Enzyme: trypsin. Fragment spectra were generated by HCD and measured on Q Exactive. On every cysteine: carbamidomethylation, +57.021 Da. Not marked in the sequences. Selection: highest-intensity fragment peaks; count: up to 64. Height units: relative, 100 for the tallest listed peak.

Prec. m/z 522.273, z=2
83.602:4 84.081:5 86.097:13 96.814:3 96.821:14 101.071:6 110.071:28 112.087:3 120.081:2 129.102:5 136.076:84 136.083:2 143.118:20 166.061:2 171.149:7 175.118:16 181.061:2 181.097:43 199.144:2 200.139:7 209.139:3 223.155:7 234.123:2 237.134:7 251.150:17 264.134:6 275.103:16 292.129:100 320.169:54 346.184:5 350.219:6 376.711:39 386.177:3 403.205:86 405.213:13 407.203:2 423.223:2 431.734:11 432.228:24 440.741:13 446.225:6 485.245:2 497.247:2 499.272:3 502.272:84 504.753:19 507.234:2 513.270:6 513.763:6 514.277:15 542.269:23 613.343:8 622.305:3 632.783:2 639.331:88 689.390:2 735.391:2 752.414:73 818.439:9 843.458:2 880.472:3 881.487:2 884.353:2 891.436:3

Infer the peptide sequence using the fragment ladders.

Precursor: m/z 522.273; charge: 2+; neutral mass: 1042.531 Da.

y series, read from the C-terminus, beginning at water plus a proton (19.018):
y1 175.118: +156.100 = R
y3 346.184: +171.066 = a gap that fits G + N (order open)
y4 403.205: +57.021 = G
y5 502.272: +99.067 = V
y6 639.331: +137.059 = H
y7 752.414: +113.083 = L/I
y8 880.472: +128.058 = Q
The gap from the last y ion to the whole peptide (MH+) is 163.07, which corresponds to Y

b series, reading in from the N-terminus, initial value a proton (1.007):
b2 292.129: +291.122 = a gap that fits Q + Y (order open)
b3 405.213: +113.084 = L/I
b4 542.269: +137.056 = H

Reading, N- to C-terminus: YQLHVG{171.066}R (unresolved stretches are given as masses). Leu and Ile weigh the same, so both are written L.

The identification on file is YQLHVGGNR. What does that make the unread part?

171.066: GN, 171.064 by calculation
Total: 1042.531 Da calculated, 1042.531 Da from the precursor.

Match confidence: firm, 99%
Marked peaks: 292.129 -> b2, 639.331 -> y6, 403.205 -> y4, 502.272 -> y5, 136.076 -> immonium Y, 752.414 -> y7, 320.169 -> y6^2+, 376.711 -> y7^2+, 110.071 -> immonium H, 432.228 -> y8-NH3^2+, 542.269 -> b4, 251.150 -> int. LH, 175.118 -> y1, 275.103 -> b2-NH3, 514.277 -> a4, 405.213 -> b3, 440.741 -> y8^2+, 86.097 -> immonium L/I, 223.155 -> int. LH-CO, 237.134 -> int. HV, 513.763 -> precursor-NH3^2+, 101.071 -> immonium Q, 350.219 -> int. LHV, 513.270 -> precursor-H2O^2+, 264.134 -> a2, 346.184 -> y3, 112.087 -> immonium R-NH3, 622.305 -> y6-NH3, 209.139 -> int. HV-CO, 880.472 -> y8, 386.177 -> y4-NH3, 485.245 -> y5-NH3, 735.391 -> y7-NH3